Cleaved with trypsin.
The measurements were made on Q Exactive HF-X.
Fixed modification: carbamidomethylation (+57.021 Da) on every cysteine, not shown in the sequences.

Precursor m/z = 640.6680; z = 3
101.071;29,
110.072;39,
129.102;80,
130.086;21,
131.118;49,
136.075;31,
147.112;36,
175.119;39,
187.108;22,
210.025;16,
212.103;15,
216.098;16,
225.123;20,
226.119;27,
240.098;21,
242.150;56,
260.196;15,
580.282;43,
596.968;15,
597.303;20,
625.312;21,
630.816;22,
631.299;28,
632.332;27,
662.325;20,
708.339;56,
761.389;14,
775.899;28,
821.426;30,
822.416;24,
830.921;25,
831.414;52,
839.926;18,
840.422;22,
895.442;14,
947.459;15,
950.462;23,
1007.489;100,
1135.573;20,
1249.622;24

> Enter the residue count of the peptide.
Residue count: 16.

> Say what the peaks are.
175.119 is y1 +R | 580.282 is y4 +YNQ | 708.339 is y5 +Q | 821.426 is y6 +I | 950.462 is y7 +E | 1007.489 is y8 +G | 1135.573 is y9 +K | 1249.622 is y10 +N | 625.312 is y10(2+) | 775.899 is y13(2+) +STL | 839.926 is y14(2+) +Q | 242.150 is b2 +IQ | 830.921 is y14-H2O(2+) | 831.414 is y14-NH3(2+) | 895.442 is y15-NH3(2+) | 225.123 is b2-NH3 | 216.098 is QS internal | 101.071 is imm Q | 136.075 is imm Y | 840.422 is y14(2+)+i

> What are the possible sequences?
IQQSTLNKGEIQYNQR
Match probability: 0.99

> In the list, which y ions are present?
y1, y4, y5, y6, y7, y8, y9, y10, y13 and y14.

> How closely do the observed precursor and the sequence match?
The calculated m/z equals 640.6693; accordingly, the error equals -2.0 ppm.

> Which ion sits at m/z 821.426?
m/z 821.426 = y6; the last 6 residues (IQYNQR), charge 1+.

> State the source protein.
Cilia- and flagella-associated protein 58 central coiled coil domain-containing protein (DPMN_067415, A0A9D3YX86, Dreissena polymorpha), residues 636 to 651.